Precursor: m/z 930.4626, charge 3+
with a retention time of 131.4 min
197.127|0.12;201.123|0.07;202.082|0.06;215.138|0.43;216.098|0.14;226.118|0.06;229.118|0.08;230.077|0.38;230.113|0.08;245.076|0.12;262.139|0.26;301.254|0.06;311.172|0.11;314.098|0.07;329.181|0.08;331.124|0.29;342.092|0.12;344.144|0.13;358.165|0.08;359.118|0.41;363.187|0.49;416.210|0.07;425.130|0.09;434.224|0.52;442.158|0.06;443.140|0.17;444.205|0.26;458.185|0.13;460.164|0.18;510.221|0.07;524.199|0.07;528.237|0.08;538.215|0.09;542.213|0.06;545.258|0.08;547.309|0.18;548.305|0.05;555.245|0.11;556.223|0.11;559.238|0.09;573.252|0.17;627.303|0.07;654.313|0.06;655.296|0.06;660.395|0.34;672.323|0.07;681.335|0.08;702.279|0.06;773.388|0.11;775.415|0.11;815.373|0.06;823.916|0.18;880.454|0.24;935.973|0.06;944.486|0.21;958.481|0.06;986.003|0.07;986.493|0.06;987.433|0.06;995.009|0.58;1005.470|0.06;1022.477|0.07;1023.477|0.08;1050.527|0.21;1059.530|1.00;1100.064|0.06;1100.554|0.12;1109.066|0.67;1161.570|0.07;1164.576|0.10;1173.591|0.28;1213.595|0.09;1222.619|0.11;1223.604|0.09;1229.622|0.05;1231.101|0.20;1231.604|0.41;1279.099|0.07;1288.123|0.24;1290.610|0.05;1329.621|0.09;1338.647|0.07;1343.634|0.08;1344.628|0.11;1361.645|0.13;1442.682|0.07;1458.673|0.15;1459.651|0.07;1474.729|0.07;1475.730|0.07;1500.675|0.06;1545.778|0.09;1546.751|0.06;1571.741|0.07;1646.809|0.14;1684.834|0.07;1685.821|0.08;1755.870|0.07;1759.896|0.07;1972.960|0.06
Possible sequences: no peptide assigned
Precursor neutral mass: 2788.366 Da

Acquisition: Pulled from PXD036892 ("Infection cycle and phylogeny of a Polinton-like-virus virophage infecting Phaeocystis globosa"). The sample was digested using trypsin. The fragments were produced by HCD.